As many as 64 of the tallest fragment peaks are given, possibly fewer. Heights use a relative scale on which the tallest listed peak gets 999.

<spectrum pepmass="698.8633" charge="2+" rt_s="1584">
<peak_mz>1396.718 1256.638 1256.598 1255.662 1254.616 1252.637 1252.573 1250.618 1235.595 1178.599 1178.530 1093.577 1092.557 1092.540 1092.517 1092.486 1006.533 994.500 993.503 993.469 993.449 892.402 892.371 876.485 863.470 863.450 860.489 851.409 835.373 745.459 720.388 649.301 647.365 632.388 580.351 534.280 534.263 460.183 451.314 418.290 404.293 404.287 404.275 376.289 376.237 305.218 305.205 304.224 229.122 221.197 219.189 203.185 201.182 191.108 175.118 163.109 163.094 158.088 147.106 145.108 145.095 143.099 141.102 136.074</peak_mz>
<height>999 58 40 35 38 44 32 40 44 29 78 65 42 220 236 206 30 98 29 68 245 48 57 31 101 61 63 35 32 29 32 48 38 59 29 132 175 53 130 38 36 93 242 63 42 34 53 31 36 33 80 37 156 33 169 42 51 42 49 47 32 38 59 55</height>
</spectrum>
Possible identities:
1) (+304.21)-VTGWDMVER (0.99)
PTMs: an iTRAQ 8-plex tag on the N-terminus; Calculated mass: 1395.7123 Da; Matched intensity: 40%; Bonds covered: 8 of 8; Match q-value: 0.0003; Protein's organism: Thermococcus eurythermalis; Neutral mass: 1395.712 Da
Peak labels:
| m/z | ion |
|---|---|
| 1396.718 | precursor |
| 993.449 | y8 |
| 534.263 | y4 |
| 175.118 | y1 |
| 994.500 | b6 |
| 404.287 | b1 |
| 1093.577 | b7 |
| 376.289 | a1 |
| 863.450 | b5 |
| 460.183 | int TGWD |
| 892.402 | y7 |
| 649.301 | y5 |
| 835.373 | y6 |

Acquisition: Species: Thermococcus eurythermalis. Sample details: strain: A501; material: cells; medium: Thermococcales rich medium; genome: CP008887-CP008888. The digestion used trypsin. The instrument in this experiment was TripleTOF 5600.